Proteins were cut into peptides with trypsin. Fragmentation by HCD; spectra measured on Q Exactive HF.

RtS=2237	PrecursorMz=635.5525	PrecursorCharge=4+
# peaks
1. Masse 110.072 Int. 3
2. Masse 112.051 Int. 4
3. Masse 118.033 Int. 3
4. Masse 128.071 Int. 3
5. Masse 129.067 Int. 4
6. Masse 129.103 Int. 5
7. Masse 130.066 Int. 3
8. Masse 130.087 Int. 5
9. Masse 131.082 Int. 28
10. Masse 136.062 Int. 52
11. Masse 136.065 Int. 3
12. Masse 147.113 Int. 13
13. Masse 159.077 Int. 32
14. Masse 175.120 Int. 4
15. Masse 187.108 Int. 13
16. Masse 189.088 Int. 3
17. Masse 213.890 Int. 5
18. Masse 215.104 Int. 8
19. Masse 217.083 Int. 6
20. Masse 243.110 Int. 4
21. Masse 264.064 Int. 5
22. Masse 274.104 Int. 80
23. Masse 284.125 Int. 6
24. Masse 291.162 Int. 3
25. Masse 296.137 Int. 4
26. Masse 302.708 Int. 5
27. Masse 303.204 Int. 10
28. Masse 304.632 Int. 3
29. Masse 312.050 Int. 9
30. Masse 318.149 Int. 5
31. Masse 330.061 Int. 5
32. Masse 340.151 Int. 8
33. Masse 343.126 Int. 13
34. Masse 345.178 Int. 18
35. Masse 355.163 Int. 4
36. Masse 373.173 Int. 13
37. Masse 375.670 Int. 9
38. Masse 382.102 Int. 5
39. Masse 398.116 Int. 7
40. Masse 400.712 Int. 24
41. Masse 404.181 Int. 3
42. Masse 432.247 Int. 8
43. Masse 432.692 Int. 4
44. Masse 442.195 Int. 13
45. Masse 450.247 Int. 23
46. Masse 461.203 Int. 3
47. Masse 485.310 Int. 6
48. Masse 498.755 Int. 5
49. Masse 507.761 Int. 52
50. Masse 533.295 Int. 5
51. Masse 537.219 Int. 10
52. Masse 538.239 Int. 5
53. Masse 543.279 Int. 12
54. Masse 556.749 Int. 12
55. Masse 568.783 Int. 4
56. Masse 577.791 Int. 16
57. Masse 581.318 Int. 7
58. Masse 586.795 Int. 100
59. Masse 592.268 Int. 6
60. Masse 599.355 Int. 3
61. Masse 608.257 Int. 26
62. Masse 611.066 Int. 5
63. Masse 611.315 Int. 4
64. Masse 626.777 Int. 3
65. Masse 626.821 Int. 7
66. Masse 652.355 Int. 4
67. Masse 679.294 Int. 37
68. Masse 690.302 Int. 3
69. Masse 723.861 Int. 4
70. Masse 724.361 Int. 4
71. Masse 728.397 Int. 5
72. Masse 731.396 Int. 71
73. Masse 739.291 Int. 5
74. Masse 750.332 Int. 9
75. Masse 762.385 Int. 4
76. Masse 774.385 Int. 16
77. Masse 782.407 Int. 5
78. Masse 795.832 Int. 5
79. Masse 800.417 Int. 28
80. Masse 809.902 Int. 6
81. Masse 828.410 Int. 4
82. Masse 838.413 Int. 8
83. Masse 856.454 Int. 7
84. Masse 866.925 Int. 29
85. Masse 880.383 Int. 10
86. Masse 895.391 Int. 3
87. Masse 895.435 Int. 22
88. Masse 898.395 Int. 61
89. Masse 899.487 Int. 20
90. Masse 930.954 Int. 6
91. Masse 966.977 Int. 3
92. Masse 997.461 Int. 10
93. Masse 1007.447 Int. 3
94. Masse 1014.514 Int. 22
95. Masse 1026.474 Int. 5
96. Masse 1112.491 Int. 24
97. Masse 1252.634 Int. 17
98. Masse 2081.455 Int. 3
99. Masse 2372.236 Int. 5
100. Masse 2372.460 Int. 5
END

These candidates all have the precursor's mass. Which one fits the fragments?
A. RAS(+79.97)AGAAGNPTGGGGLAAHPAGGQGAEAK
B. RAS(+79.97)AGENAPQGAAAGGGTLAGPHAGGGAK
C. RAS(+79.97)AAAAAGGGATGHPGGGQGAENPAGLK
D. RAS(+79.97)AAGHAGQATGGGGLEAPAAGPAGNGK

Option C, RAS(+79.97)AAAAAGGGATGHPGGGQGAENPAGLK. Counting the matched b and y ions gives 1 for A, 1 for B, 24 for C and 3 for D.

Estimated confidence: confident
Annotated peaks: Imm-H 110.07 | y1-H2O 129.10 | y1-NH3 130.09 | y1 147.11 | int GGQ 243.11 | b7-H3PO4++ 291.16 | int TGH 296.14 | b6++ 304.63 | b7++ 340.15 | b8++ 375.67 | b9++ 404.18 | b10++ 432.69 | b11++ 461.20 | y5 485.31 | b5 537.22 | b13-H2O++ 538.24 | b7-H3PO4 581.32 | y6 599.36 | b6 608.26 | y14++ 626.82 | b8-H3PO4 652.36 | b7 679.29 | y16++ 723.86 | y16++ iso1 724.36 | y7 728.40 | b8 750.33 | y17++ 774.39 | y8-NH3 782.41 | y18++ 809.90 | y19++ 838.41 | y9 856.45 | y20++ 866.93 | y21++ 895.44 | y22++ 930.95 | y14 1252.63